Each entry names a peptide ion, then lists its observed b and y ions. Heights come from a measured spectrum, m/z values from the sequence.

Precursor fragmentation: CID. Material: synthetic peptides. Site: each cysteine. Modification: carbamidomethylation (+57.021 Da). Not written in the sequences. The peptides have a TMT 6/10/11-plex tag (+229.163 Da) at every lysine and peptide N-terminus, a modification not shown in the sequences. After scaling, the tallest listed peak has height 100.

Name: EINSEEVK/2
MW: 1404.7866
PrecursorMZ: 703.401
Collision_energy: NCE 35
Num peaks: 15
359.213 80 b1
376.276 74 y1
472.297 43 b2
475.344 81 y2
524.298 3 y7++
586.340 54 b3
604.387 56 y3
673.372 21 b4
733.429 26 y4
802.414 63 b5
820.461 51 y5
931.457 100 b6
934.504 79 y6
1030.525 63 b7
1047.588 74 y7

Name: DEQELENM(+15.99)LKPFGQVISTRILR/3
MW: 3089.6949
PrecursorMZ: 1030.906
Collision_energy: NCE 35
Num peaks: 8
693.914 12 y12++
872.543 6 y13++
957.620 29 y8
973.468 12 b6
1003.519 100 b13++
1059.625 12 y16++
1373.760 6 y21++
1458.799 12 b21++

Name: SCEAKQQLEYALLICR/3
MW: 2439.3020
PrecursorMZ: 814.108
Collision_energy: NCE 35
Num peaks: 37
281.163 2 y4++
317.202 3 b1
335.150 3 y2
337.705 2 y5++
448.234 9 y3
477.233 8 b2
517.789 22 b5++
519.276 3 y8++
561.318 18 y4
575.818 2 y9++
581.818 25 b6++
606.275 16 b3
639.847 15 y10++
645.847 47 b7++
674.402 23 y5
677.313 7 b4
702.389 44 b8++
703.877 10 y11++
745.439 19 y6
766.911 100 b9++
848.442 56 b10++
882.506 18 y12++
883.961 72 b11++
908.502 43 y7
918.024 41 y13++
940.503 81 b12++
997.045 56 b13++
1034.570 11 b5
1037.545 28 y8
1053.587 11 b14++
1062.561 22 y15++
1133.602 38 b15++
1150.629 25 y9
1162.629 7 b6
1278.688 6 y10
1290.688 1 b7
1406.746 8 y11

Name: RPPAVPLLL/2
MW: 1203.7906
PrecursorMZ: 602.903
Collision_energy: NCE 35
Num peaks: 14
245.186 4 y2
326.211 3 b4++
375.745 7 b5++
386.271 8 b1
424.271 20 b6++
455.323 10 y4
480.813 62 b7++
537.355 100 b8++
651.414 3 b4
722.481 10 y7
750.482 34 b5
819.534 8 y8
960.619 16 b7
1073.703 2 b8

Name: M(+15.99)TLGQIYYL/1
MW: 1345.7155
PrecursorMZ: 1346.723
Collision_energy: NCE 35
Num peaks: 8
478.253 3 b2
591.337 10 b3
648.359 5 b4
776.417 41 b5
889.501 71 b6
970.524 4 y8
1052.565 84 b7
1215.628 100 b8

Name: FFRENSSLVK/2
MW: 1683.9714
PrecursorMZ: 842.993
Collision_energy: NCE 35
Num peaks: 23
376.276 100 y1
377.239 27 b1
475.344 29 y2
505.766 1 b6++
524.307 9 b2
549.282 5 b7++
581.343 7 y8++
588.428 14 y3
605.825 18 b8++
654.877 32 y9++
675.460 15 y4
680.408 17 b3
762.492 19 y5
809.451 31 b4
876.535 36 y6
923.494 11 b5
1005.578 30 y7
1010.526 8 b6
1097.558 12 b7
1161.679 3 y8
1210.642 24 b8
1308.747 8 y9
1309.710 92 b9

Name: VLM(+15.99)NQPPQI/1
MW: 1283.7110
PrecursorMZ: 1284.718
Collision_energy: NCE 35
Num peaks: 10
442.323 4 b2
454.266 15 y4
589.358 5 b3
696.367 1 y6
703.401 10 b4
831.460 100 b5
843.403 1 y7
928.512 9 b6
956.487 4 y8
1153.624 22 b8

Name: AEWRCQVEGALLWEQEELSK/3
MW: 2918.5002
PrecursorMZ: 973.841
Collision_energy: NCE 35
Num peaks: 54
301.207 2 b1
376.276 19 y1
386.719 2 b4++
430.250 9 b2
463.308 29 y2
466.734 1 b5++
481.771 1 y6++
530.763 3 b6++
546.293 1 y7++
576.392 24 y3
580.298 3 b7++
616.329 2 b3
644.819 25 b8++
673.330 16 b9++
695.874 2 y9++
705.434 26 y4
708.848 55 b10++
752.416 6 y10++
765.390 100 b11++
772.430 4 b4
787.935 3 y11++
816.446 8 y12++
821.932 84 b12++
834.477 27 y5
880.967 2 y13++
914.972 32 b13++
930.501 24 y14++
932.461 6 b5
962.536 10 y6
979.493 12 b14++
994.531 3 y15++
1043.522 34 b15++
1060.520 6 b6
1074.546 6 y16++
1091.578 31 y7
1108.044 38 b16++
1152.596 3 y17++
1159.588 7 b7
1172.565 47 b17++
1229.107 35 b18++
1245.636 22 y18++
1272.623 19 b19++
1277.657 32 y8
1288.631 8 b8
1310.157 6 y19++
1345.652 10 b9
1390.742 10 y9
1416.689 7 b10
1503.826 3 y10
1529.773 10 b11
1631.884 5 y12
1642.857 11 b12
1828.937 3 b13
1957.979 2 b14

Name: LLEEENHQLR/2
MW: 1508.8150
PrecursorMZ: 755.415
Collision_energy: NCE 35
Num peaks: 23
288.203 6 y2
343.254 57 b1
416.262 10 y3
456.338 39 b2
463.228 4 y7++
527.749 2 y8++
547.788 49 b7++
553.320 24 y4
584.291 12 y9++
585.381 75 b3
611.817 100 b8++
667.363 84 y5
668.359 67 b9++
714.424 75 b4
796.406 59 y6
843.466 65 b5
925.449 75 y7
957.509 41 b6
1054.491 63 y8
1094.568 27 b7
1167.575 98 y9
1222.627 24 b8
1335.711 37 b9

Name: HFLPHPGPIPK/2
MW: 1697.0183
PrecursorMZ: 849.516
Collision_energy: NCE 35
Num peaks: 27
367.229 21 b1
376.276 8 y1
419.273 2 y6++
431.250 1 b5++
473.328 92 y2
487.803 2 y7++
508.287 1 b7++
514.298 59 b2
536.329 3 y8++
586.413 1 y3
592.871 1 y9++
613.356 3 b9++
627.382 100 b3
666.406 8 y10++
683.465 14 y4
724.434 2 b4
740.487 11 y5
837.540 96 y6
861.493 51 b5
958.546 2 b6
974.598 6 y7
1015.568 7 b7
1071.651 91 y8
1112.620 1 b8
1184.735 10 y9
1225.704 31 b9
1331.804 11 y10

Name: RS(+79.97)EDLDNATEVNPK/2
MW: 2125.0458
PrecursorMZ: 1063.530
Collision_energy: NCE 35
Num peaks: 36
376.276 17 y1
386.271 10 b1
473.328 37 y2
553.270 1 b2
570.250 3 b7++
587.371 20 y3
605.769 2 b8++
656.293 6 b9++
665.364 2 y10++
682.312 4 b3
686.440 12 y4
720.814 2 b10++
770.348 3 b11++
787.399 6 y12++
797.339 32 b4
815.482 10 y5
827.370 7 b12++
870.898 3 y13++
875.896 100 b13++
910.423 10 b5
916.530 17 y6
987.567 21 y7
1025.450 34 b6
1101.610 55 y8
1139.493 3 b7
1210.530 2 b8
1216.637 9 y9
1311.578 14 b9
1329.721 31 y10
1440.620 5 b10
1444.748 5 y11
1539.689 10 b11
1573.791 3 y12
1653.732 15 b12
1740.789 3 y13
1750.785 3 b13

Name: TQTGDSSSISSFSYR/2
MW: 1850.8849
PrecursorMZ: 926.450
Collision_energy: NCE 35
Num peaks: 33
331.218 6 b1
338.182 1 y2
425.214 2 y3
459.276 12 b2
473.735 3 y8++
517.251 1 y9++
560.324 7 b3
572.283 19 y4
617.346 6 b4
618.281 2 y11++
646.791 1 y12++
659.315 7 y5
697.315 2 y13++
732.373 96 b5
746.347 16 y6
761.344 2 y14++
819.405 9 b6
859.431 11 y7
906.437 8 b7
946.463 6 y8
993.469 11 b8
1033.495 8 y9
1106.553 14 b9
1120.527 100 y10
1193.585 9 b10
1235.554 6 y11
1280.617 5 b11
1292.575 16 y12
1393.623 19 y13
1427.685 5 b12
1514.717 4 b13
1521.682 9 y14
1677.781 10 b14